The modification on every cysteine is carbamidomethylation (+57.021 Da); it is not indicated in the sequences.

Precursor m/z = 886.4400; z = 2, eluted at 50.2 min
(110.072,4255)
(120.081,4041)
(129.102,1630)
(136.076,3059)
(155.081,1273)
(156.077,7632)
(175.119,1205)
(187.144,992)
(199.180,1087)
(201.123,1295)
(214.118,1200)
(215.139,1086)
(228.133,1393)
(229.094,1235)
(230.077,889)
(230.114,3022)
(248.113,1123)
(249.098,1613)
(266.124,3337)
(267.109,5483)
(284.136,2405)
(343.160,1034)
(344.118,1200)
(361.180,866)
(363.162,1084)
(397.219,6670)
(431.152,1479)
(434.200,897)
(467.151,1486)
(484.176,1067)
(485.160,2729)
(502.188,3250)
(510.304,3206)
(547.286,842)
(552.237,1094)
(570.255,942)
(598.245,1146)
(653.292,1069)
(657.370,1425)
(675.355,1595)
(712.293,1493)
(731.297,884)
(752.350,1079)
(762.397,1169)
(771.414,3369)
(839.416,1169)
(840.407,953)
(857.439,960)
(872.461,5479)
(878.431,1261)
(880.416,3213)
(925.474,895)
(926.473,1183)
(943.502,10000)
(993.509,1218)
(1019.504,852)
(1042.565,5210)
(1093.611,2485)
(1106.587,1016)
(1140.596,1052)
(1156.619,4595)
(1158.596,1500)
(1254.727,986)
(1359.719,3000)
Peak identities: immonium H = 110.072, immonium F = 120.081, y1 = 156.077, NV internal = 214.118, LN internal = 228.133, NN internal = 229.094, ND internal = 230.077, y2-H2O = 266.124, y2-NH3 = 267.109, y2 = 284.136, NDL internal = 343.160, NND internal = 344.118, y3 = 397.219, SNND internal = 431.152, ATNF internal = 434.200, b5-H2O = 484.176, b5-NH3 = 485.160, b5 = 502.188, y4 = 510.304, b6-NH3 = 598.245, y5 = 657.370, b7-NH3 = 712.293, y6 = 771.414, y7 = 872.461, y8-NH3 = 926.473, y8 = 943.502, y9 = 1042.565, y10 = 1156.619
Putative peptide: ASNNDLNVATNFLLQH as its M+1 isotope
Match probability: 90%
Lower-ranked matches: none
PTMs: none; Intensity explained: 64%; Bond coverage: 11 of 15

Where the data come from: The sample was sourced from Homo sapiens. Frag. method: HCD.